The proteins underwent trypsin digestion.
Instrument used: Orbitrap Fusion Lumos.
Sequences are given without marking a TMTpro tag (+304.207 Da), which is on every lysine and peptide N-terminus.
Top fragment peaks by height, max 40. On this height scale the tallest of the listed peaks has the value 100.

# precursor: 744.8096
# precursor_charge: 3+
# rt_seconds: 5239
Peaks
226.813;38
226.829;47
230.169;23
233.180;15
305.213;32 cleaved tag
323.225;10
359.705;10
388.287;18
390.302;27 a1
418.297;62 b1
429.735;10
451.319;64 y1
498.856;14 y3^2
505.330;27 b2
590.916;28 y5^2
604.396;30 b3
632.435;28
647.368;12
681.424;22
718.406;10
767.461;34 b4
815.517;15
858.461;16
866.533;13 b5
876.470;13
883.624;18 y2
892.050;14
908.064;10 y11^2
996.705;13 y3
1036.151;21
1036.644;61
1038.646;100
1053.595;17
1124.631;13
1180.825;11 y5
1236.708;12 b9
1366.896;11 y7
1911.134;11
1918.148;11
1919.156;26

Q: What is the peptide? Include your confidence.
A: ISVYVADALLKK (high, 99%)

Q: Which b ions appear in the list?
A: b1, b2, b3, b4, b5 and b9.

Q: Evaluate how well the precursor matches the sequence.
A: Compared with the calculated m/z (744.8098), the error amounts to -0.2 ppm.